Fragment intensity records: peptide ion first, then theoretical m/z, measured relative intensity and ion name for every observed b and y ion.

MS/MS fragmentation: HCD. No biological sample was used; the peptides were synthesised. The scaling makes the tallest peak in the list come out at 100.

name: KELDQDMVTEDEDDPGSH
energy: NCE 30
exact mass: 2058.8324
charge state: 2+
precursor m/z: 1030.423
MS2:
[156.0768, 27] "y1+"
[243.1088, 10] "y2+"
[258.1448, 3] "b2+"
[371.2289, 5] "b3+"
[397.1830, 100] "y4+"
[486.2558, 11] "b4+"
[512.2100, 10] "y5+"
[614.3144, 3] "b5+"
[627.2369, 4] "y6+"
[729.3414, 11] "b6+"
[756.2795, 4] "y7+"
[860.3818, 6] "b7+"
[871.3065, 7] "y8+"
[959.4503, 17] "b8+"
[1000.3490, 6] "y9+"
[1101.3967, 14] "y10+"
[1189.5405, 5] "b10+"
[1200.4651, 7] "y11+"
$$$$

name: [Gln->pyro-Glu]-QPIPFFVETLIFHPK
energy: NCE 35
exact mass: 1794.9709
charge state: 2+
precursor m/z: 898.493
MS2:
[147.1128, 16] "y1+"
[209.0921, 16] "b2+"
[244.1656, 99] "y2+"
[322.1761, 3] "b3+"
[381.2245, 63] "y3+"
[419.2289, 45] "b4+"
[528.2929, 43] "y4+"
[566.2973, 71] "b5+"
[615.8477, 5] "y10++"
[641.3770, 34] "y5+"
[713.3657, 27] "b6+"
[737.9083, 22] "y12++"
[754.4610, 22] "y6+"
[855.5087, 40] "y7+"
[984.5513, 100] "y8+"
[1083.6198, 88] "y9+"
[1230.6881, 89] "y10+"
[1377.7566, 20] "y11+"
[1474.8093, 17] "y12+"
$$$$

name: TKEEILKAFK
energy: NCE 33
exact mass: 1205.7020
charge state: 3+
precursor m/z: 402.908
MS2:
[147.1128, 100] "y1+"
[180.0999, 18] "b3++"
[183.1128, 7] "y3++"
[230.1499, 89] "b2+"
[294.1812, 54] "y2+"
[303.7023, 9] "y5++"
[359.1925, 12] "b3+"
[360.2444, 7] "y6++"
[365.2183, 86] "y3+"
[424.7657, 5] "y7++"
[457.2713, 4] "b8++"
[488.2351, 27] "b4+"
[493.3133, 68] "y4+"
[553.3344, 16] "y9++"
[601.3192, 25] "b5+"
[606.3973, 57] "y5+"
[714.4033, 5] "b6+"
[719.4814, 21] "y6+"
[848.5240, 9] "y7+"
[977.5666, 9] "y8+"
$$$$

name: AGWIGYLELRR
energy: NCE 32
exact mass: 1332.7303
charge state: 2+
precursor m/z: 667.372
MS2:
[129.0659, 2] "b2+"
[175.1190, 70] "y1+"
[315.1452, 100] "b3+"
[331.2201, 3] "y2+"
[343.7190, 2] "y5++"
[425.2507, 6] "y6++"
[428.2292, 9] "b4+"
[444.3041, 25] "y3+"
[453.7614, 13] "y7++"
[485.2507, 7] "b5+"
[510.3035, 28] "y8++"
[573.3467, 6] "y4+"
[603.3431, 23] "y9++"
[631.8538, 19] "y10++"
[648.3140, 7] "b6+"
[686.4308, 10] "y5+"
[761.3981, 3] "b7+"
[849.4941, 6] "y6+"
[906.5156, 41] "y7+"
[1019.5997, 9] "y8+"
[1159.6259, 24] "b10+"
$$$$

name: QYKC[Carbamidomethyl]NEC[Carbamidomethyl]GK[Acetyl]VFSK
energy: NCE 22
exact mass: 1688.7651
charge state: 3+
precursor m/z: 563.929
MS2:
[147.1128, 7] "y1+"
[234.1448, 19] "y2+"
[240.6445, 1] "y4++"
[292.1292, 5] "b2+"
[325.6972, 5] "y5++"
[354.2080, 12] "y6++"
[381.2133, 30] "y3+"
[412.1738, 34] "b6++"
[434.2233, 31] "y7++"
[480.2816, 26] "y4+"
[492.1891, 11] "b7++"
[498.7446, 9] "y8++"
[605.7526, 6] "b9++"
[635.7814, 5] "y10++"
[650.3872, 13] "y5+"
[655.2868, 4] "b10++"
[694.2977, 2] "b5+"
[699.8289, 48] "y11++"
[707.4086, 100] "y6+"
[728.8210, 2] "b11++"
[781.3605, 18] "y12++"
[823.3403, 7] "b6+"
[867.4393, 57] "y7+"
[996.4819, 4] "y8+"
[1040.3925, 11] "b8+"
$$$$

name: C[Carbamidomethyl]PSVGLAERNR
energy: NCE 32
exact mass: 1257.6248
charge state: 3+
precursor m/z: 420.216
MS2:
[175.1190, 16] "y1+"
[223.1351, 5] "y3++"
[258.0907, 3] "b2+"
[289.1619, 3] "y2+"
[323.1750, 3] "y5++"
[345.1227, 4] "b3+"
[379.7170, 3] "y6++"
[408.2278, 60] "y7++"
[445.2630, 2] "y3+"
[457.7620, 28] "y8++"
[501.2780, 100] "y9++"
[549.8044, 56] "y10++"
[645.3427, 3] "y5+"
[758.4268, 1] "y6+"
[815.4482, 3] "y7+"
$$$$

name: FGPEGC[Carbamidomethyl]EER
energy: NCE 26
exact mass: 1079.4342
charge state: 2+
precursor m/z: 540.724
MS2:
[175.1190, 2] "y1+"
[205.0972, 4] "b2+"
[304.1616, 3] "y2+"
[431.1925, 3] "b4+"
[433.2041, 2] "y3+"
[438.6794, 100] "y7++"
[467.1902, 25] "y8++"
[593.2348, 4] "y4+"
[650.2562, 23] "y5+"
[779.2988, 8] "y6+"
[876.3516, 11] "y7+"
[933.3730, 10] "y8+"
$$$$

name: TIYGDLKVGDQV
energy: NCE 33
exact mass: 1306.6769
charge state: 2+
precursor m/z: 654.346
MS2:
[118.0863, 4] "y1+"
[215.1390, 79] "b2+"
[246.1448, 4] "y2+"
[361.1718, 2] "y3+"
[378.2024, 5] "b3+"
[396.2185, 5] "b7++"
[418.1932, 3] "y4+"
[517.2617, 10] "y5+"
[547.2798, 2] "y10++"
[550.2507, 3] "b5+"
[645.3566, 39] "y6+"
[663.3348, 2] "b6+"
[758.4407, 42] "y7+"
[873.4677, 15] "y8+"
[890.4982, 3] "b8+"
[930.4891, 53] "y9+"
[947.5197, 1] "b9+"
[1062.5466, 3] "b10+"
[1093.5524, 100] "y10+"
$$$$

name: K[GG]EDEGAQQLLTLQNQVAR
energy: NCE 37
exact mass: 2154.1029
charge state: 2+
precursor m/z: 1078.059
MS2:
[175.1190, 26] "y1+"
[246.1561, 15] "y2+"
[345.2245, 13] "y3+"
[372.1878, 10] "b2+"
[473.2831, 10] "y4+"
[487.2147, 12] "b3+"
[587.3260, 27] "y5+"
[616.2573, 13] "b4+"
[715.3846, 48] "y6+"
[828.4686, 41] "y7+"
[929.5163, 100] "y8+"
[1042.6003, 74] "y9+"
[1155.6844, 61] "y10+"
[1283.7430, 45] "y11+"
[1411.8016, 33] "y12+"
[1482.8387, 13] "y13+"
[1539.8601, 38] "y14+"
[1668.9027, 11] "y15+"
[1783.9297, 15] "y16+"
$$$$